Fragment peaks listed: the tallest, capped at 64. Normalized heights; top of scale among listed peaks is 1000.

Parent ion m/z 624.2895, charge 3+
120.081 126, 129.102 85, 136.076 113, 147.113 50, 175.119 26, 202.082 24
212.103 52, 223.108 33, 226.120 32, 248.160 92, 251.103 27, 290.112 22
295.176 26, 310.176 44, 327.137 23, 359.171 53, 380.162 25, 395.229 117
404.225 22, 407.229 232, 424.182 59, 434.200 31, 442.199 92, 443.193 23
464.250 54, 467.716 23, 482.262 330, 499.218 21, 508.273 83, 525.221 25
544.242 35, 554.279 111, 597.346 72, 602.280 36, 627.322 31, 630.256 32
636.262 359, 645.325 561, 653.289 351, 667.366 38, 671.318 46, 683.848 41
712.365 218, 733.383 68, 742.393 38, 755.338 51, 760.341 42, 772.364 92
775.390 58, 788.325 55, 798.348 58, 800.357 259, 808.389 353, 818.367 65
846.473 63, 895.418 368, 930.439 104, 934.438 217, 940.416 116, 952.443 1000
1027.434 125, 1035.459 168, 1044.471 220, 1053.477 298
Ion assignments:
952.443 y(8)
645.325 y(5)
895.418 y(7)
808.389 y(6)
653.289 b(6)-H2O
482.262 y(4)
800.357 b(7)-H2O
934.438 y(8)-H2O
120.081 imm. F
395.229 y(3)
136.076 imm. Y
248.160 y(2)
129.102 y(1)-H2O
818.367 b(7)
464.250 y(4)-H2O
359.171 internal PNF
212.103 internal PN
147.113 y(1)
223.108 internal SY-CO
251.103 internal SY
327.137 internal YY
467.716 y(8)-H2O(2+)
499.218 internal YSFT
What it could be:
* ESDKPNFTGSYYSFTK - high
Formula: C85H119N19O29
Precursor error: +2.4 ppm
Share of listed intensity explained: 57%
Bonds covered: 9 of 15
Source protein: RmlD-like substrate binding domain-containing protein (PPAR00522_LOCUS10480, A0A7S0YFU6)
Residues: 125-140

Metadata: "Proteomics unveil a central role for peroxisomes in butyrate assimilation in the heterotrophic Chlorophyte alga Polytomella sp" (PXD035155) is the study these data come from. Biological source: Polytomella sp. SAG 198.80. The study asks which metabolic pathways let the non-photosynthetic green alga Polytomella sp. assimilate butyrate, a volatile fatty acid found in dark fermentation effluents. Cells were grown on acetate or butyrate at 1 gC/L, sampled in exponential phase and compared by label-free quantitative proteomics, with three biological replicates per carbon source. Total cell proteins stacked in 12% SDS-PAGE, in-gel trypsin digestion; nanoLC-MS/MS on Ultimate 3000 RSLCnano with C18 column (80 min gradient) and Q Exactive HF; label-free MS1 quantification. The sample: strain: SAG 198.80; material: cells; medium: HAP medium with acetate (1 gC/L); time: exponential growth phase. Proteins were digested with trypsin. Which instrument? Q Exactive HF.